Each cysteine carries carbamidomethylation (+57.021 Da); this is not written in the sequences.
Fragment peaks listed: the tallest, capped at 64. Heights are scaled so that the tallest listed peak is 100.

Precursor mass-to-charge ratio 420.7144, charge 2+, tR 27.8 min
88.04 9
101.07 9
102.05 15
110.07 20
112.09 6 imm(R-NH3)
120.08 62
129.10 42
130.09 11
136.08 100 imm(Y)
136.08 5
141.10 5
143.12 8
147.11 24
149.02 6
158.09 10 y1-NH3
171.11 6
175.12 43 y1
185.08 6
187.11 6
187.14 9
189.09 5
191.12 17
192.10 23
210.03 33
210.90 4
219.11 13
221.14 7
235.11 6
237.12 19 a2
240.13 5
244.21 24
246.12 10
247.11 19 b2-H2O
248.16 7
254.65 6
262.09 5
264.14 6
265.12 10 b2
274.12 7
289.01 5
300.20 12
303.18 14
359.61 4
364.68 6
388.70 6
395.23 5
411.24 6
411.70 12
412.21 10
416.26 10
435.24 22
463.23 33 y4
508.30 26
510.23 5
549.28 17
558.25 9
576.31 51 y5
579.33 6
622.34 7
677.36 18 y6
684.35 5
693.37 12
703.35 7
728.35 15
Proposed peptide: YTLSSNR (confidence 98%)
Chemical formula: C35H57N11O13
Calculated monoisotopic mass: 839.4137 Da
Explained intensity: 32%
Cleavages seen: 4 of 6
Order taken from the database: S4-N6

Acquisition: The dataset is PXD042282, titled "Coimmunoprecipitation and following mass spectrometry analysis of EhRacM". Biological source: Entamoeba histolytica HM-1:IMSS. Recorded for this sample: strain: HM-1:IMSS; material: trophozoites; genotype: HA-EhRacM overexpression; treatment: DSP crosslinking; medium: BIS medium; extract: anti-HA co-immunoprecipitation eluate. The peptides result from digestion with trypsin. What were the spectra measured on? Orbitrap Fusion Lumos.